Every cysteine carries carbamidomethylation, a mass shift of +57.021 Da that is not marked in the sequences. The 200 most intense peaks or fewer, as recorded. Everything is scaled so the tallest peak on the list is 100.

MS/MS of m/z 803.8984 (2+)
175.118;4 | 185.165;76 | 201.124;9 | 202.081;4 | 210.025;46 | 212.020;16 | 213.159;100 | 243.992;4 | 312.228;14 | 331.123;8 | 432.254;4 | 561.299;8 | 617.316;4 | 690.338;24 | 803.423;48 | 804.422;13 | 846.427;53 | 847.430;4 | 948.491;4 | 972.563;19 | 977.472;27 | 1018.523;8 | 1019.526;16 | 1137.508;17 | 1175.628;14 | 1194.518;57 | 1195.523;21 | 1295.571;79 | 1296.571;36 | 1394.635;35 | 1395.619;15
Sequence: VIVTGCMGVEEGSIR (confidence 99%)
Modifications: only the fixed ones
Molecular formula: C66H115N19O23S2
Monoisotopic mass: 1605.7855 Da
Precursor mass error: -2.0 ppm
Explained intensity: 72%
Backbone bonds with an ion: 10 of 14
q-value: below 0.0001
Source protein: Ribosomal protein uS12 methylthiotransferase RimO (rimO, Q88NL0)
Taxon: Pseudomonas putida
Residues whose order the peaks leave open: V1-I2, G8-V9, G12-I14
Assignments: 175.118 y1+, 185.165 a2+, 201.124 int. VT, 213.159 b2+, 312.228 b3+, 432.254 y4+, 561.299 y5+, 690.338 y6+, 846.427 y8+, 847.430 y8+ 13C, 977.472 y9+, 1137.508 y10+, 1194.518 y11+, 1195.523 y11+ 13C, 1295.571 y12+, 1296.571 y12+ 13C, 1394.635 y13+

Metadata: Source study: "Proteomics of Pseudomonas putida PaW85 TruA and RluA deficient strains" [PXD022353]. Material from Pseudomonas putida KT2440 was analysed. The digest was prepared with trypsin. Spectra from LTQ Orbitrap XL.